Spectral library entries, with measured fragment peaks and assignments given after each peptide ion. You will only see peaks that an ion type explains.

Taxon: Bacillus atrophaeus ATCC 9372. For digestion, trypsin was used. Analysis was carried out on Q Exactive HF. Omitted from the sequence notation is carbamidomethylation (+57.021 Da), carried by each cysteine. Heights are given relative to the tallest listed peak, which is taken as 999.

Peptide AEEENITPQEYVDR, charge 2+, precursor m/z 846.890
173.092 = 93 [a2]
175.119 = 143 [y1]
201.087 = 213 [b2]
241.082 = 69 [int EE-H2O]
244.092 = 41 [int EN]
259.092 = 91 [int EE]
290.144 = 35 [y2]
330.129 = 104 [b3]
355.123 = 68 [int EEN-H2O]
373.134 = 83 [int EEN]
388.134 = 42 [int EEE]
389.210 = 32 [y3]
453.719 = 31 [y7 2+]
459.169 = 52 [b4]
556.188 = 73 [b5-NH3]
573.214 = 83 [b5]
686.295 = 111 [b6]
770.317 = 52 [b7-NH3]
787.345 = 38 [b7]
809.378 = 34 [y6]
906.429 = 999 [y7]
989.456 = 31 [y8-H2O]
1007.477 = 920 [y8]
1120.556 = 190 [y9]
1234.605 = 187 [y10]
1492.689 = 27 [y12]
Match probability: 99%

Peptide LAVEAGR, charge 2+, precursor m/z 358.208
72.081 = 926 [imm. V]
84.045 = 50 [imm. E-H2O]
86.097 = 999 [imm. L/I]
112.087 = 48 [imm. R-NH3]
157.133 = 372 [a2]
158.092 = 65 [y1-NH3]
175.119 = 268 [y1]
185.128 = 312 [b2]
201.123 = 124 [int VE-CO]
229.118 = 75 [int VE]
303.177 = 220 [y3]
432.221 = 277 [y4]
531.288 = 325 [y5]
602.321 = 92 [y6]
Match probability: 99%

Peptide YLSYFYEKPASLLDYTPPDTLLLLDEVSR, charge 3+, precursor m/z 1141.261
249.159 = 127 [a2]
251.101 = 38 [int SY]
277.154 = 76 [b2]
311.138 = 32 [int YF]
346.174 = 44 [b3-H2O]
364.186 = 48 [b3]
490.262 = 92 [y4]
509.238 = 42 [b4-H2O]
597.320 = 54 [int PASLLD]
605.288 = 83 [y5]
637.353 = 36 [y11 2+]
718.373 = 91 [y6]
725.408 = 45 [y13-H2O 2+]
734.406 = 999 [y13 2+]
831.458 = 101 [y7]
845.918 = 32 [b14 2+]
944.538 = 102 [y8]
1158.673 = 73 [y10]
1273.697 = 55 [y11]
1370.751 = 211 [y12]
1450.762 = 36 [y13-NH3]
1467.805 = 801 [y13]
1568.861 = 94 [y14]
1690.836 = 48 [b14]
1691.835 = 55 [b14 13C]
1937.938 = 43 [b16-NH3]
1954.950 = 85 [b16]
Match probability: 90%

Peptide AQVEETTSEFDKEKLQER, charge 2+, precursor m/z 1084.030
175.119 = 310 [y1]
183.076 = 156 [b2-NH3]
200.103 = 914 [b2]
299.170 = 309 [b3]
304.163 = 118 [y2]
358.162 = 143 [int VEE]
428.213 = 188 [b4]
432.219 = 227 [y3]
545.304 = 264 [y4]
557.259 = 133 [b5]
673.399 = 432 [y5]
741.336 = 118 [b7-H2O]
802.440 = 286 [y6]
805.904 = 230 [y13 2+]
870.426 = 250 [y14 2+]
930.536 = 738 [y7]
934.947 = 306 [y15 2+]
984.482 = 521 [y16 2+]
1045.558 = 278 [y8]
1075.025 = 685 [parent-H2O 2+]
1075.520 = 999 [parent-NH3 2+]
1192.624 = 497 [y9]
1237.515 = 109 [b11]
1321.667 = 354 [y10]
1408.700 = 605 [y11]
1494.670 = 158 [b13]
1509.749 = 472 [y12]
1610.795 = 518 [y13]
1722.824 = 120 [y14-NH3]
1739.824 = 204 [y14]
1868.884 = 245 [y15]
1967.965 = 117 [y16]
1992.930 = 154 [b17]
Match probability: 99%